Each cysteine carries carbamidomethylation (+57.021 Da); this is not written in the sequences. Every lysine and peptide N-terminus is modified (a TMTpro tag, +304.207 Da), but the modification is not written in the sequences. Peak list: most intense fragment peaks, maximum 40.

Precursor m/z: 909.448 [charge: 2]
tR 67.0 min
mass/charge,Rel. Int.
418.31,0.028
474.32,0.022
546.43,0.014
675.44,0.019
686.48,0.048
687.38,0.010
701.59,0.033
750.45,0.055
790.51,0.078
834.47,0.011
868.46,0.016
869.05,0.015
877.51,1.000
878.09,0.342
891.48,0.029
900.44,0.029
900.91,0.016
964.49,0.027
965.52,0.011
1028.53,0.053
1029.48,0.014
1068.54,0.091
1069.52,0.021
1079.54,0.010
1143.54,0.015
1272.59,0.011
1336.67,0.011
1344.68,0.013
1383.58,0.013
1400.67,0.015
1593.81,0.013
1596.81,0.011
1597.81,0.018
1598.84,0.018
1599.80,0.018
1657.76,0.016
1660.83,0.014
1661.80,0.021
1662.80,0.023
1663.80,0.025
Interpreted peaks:
ion	m/z
y4	474.32
y6 +M[+15.9949]E	750.45
y8 +YD	1028.53
b1 +L	418.31
b2 +Q	546.43
b3 +E	675.44
b4 +D	790.51
b6 +YD	1068.54
b8 +M[+15.9949]E	1344.68
prec-H2O(2+)	900.44
y8 isotope	1029.48
b6 isotope	1069.52
What it could be:
* LQEDYDM[+15.9949]ESVLR (confidence 99%)
Formula: C71[13C]7H125N17[15N]2O28S
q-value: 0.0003
From protein: Serpin B9 (SERPINB9, P50453)
Location: 274-285
Neutral mass: 1816.881 Da
Order not fixed by the main ion series: Y5-D6, M7-E8, S9-R12

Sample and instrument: Species: Homo sapiens. The digesting enzyme was trypsin. Fragmentation used: CID. Fragment tolerance: 0.5 m/z.